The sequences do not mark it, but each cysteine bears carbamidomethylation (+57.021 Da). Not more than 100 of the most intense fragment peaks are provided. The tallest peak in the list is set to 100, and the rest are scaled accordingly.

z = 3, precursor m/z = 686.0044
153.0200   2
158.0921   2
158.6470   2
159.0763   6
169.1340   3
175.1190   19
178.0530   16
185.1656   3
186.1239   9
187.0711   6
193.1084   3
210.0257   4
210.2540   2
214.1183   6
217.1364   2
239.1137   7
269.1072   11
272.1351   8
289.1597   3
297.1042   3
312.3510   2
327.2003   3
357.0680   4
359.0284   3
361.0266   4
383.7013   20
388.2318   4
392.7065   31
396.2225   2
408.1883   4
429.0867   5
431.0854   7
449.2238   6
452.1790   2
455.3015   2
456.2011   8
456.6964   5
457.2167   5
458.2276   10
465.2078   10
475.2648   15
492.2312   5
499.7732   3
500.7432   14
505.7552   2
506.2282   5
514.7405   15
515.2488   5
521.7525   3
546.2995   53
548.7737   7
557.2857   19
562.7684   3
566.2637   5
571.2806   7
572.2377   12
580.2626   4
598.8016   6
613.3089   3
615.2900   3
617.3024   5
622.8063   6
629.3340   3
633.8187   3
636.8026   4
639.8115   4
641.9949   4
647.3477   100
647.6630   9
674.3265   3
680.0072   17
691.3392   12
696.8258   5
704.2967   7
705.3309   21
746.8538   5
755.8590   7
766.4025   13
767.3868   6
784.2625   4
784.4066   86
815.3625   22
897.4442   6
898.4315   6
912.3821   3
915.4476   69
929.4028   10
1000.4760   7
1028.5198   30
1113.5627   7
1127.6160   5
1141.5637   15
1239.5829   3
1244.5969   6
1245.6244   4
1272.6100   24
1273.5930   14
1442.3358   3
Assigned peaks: 158.0921 -> y1-NH3+, 159.0763 -> a2+, 175.1190 -> y1+, 186.1239 -> internal-NV-CO, 187.0711 -> b2+, 214.1183 -> internal-NV, 239.1137 -> internal-HT, 269.1072 -> internal-MH, 272.1351 -> y2-NH3+, 289.1597 -> y2+, 327.2003 -> internal-NVL, 383.7013 -> y7-H2O++, 388.2318 -> y3+, 392.7065 -> y7++, 408.1883 -> b7++, 449.2238 -> y8-H2O++, 455.3015 -> internal-KNVL, 456.2011 -> b8-H2O++, 456.6964 -> b8-NH3++, 457.2167 -> b4+, 458.2276 -> y8++, 465.2078 -> b8++, 475.2648 -> y4+, 505.7552 -> y9-H2O++, 506.2282 -> b9-NH3++, 514.7405 -> b9++, 546.2995 -> y5+, 562.7684 -> b10-NH3++, 571.2806 -> b10++, 572.2377 -> b5+, 629.3340 -> y6-H2O+, 636.8026 -> b11++, 647.3477 -> y6+, 647.6630 -> y17+++, 680.0072 -> prec-H2O+++, 696.8258 -> b12-NH3++, 705.3309 -> b12++, 746.8538 -> b13-H2O++, 755.8590 -> b13++, 766.4025 -> y7-H2O+, 767.3868 -> y7-NH3+, 784.4066 -> y7+, 815.3625 -> b7+, 897.4442 -> y8-H2O+, 898.4315 -> y8-NH3+, 912.3821 -> b8-NH3+, 915.4476 -> y8+, 929.4028 -> b8+, 1028.5198 -> y9+, 1113.5627 -> a10+, 1127.6160 -> y10+, 1141.5637 -> b10+, 1272.6100 -> b11+
Assignment: DANRDDKNVLMHTASVNR (very high)
Modified residues: none
Molecular formula: C82H138N30O30S
Theoretical neutral mass: 2054.9916 Da
Precursor error: -0.1 ppm
Explained intensity: 77%
Backbone bonds with an ion: 15 of 17
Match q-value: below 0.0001
Organism: Leishmania tarentolae
Residues whose order the peaks leave open: N3-R4, D6-K7

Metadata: The study's record names Leishmania tarentolae and Trypanosoma cruzi cruzi. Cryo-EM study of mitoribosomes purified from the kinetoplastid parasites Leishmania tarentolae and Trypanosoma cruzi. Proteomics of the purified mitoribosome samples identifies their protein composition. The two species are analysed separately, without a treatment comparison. Enzymatic digestion was performed using trypsin. The peptide ions were fragmented by HCD; the mass spectrometer was Q Exactive.